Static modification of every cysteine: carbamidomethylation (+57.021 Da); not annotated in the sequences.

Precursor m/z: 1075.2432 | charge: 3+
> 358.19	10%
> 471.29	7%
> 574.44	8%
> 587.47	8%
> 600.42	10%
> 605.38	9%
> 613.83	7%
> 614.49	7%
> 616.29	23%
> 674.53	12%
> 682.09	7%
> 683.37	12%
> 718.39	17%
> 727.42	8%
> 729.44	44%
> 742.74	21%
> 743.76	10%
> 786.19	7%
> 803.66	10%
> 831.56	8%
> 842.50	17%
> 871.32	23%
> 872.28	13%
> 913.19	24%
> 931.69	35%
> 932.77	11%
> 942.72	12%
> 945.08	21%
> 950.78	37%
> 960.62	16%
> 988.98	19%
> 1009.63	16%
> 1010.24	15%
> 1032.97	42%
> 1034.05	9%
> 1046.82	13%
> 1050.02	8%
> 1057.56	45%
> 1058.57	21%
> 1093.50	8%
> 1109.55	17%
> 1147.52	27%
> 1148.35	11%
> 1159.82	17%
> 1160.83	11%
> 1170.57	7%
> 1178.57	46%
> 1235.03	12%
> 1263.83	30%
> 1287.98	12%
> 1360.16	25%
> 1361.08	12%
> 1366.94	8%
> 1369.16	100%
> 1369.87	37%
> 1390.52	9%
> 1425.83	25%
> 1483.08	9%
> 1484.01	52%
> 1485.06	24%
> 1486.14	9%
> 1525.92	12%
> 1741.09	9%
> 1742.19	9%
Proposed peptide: KMDLPNGIHSLGYTNVPVKLDKEVEGTIR
P(correct): 0.99
Modifications: none | Theoretical neutral mass: 3222.7071 Da | Intensity explained: 59% | Source protein: Large ribosomal subunit protein bL9 (rplI, A6QD54) | Protein's organism: Staphylococcus aureus | Residues the ladder does not order: K1-M2, P5-G7, T14-V16, P17-V18, V24-R29
Annotated peaks: 358.19 = b3-17 | 471.29 = b4-17 | 600.42 = y16(3+) | 674.53 = y6 | 742.74 = y13(2+) | 786.19 = y21(3+) | 803.66 = y7 | 871.32 = b16(2+) | 913.19 = y25(3+) | 931.69 = y8 | 932.77 = y8 isotope | 950.78 = y26(3+) | 1009.63 = y18(2+) | 1032.97 = y28(3+) or b19(2+) | 1046.82 = y9 | 1093.50 = b10 | 1109.55 = y20(2+) | 1147.52 = b21(2+) | 1159.82 = y10 | 1160.83 = y10 isotope | 1178.57 = y21(2+) | 1235.03 = y22(2+) | 1263.83 = b12 | 1287.98 = y11 | 1369.16 = y25(2+) | 1369.87 = y12-17 | 1483.08 = y27(2+) | 1484.01 = y13 | 1485.06 = y13 isotope | 1741.09 = b16 | 1742.19 = b16 isotope

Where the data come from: The biological source of the sample is Staphylococcus aureus subsp. aureus str. Newman. Sample details: strain: Newman; material: cells; medium: chemically defined medium without methionine; treatment: methionine addition after methionine deprivation; dose: 10 mM methionine. Digest: trypsin. The fragment scans are low resolution (about ±0.5 m/z).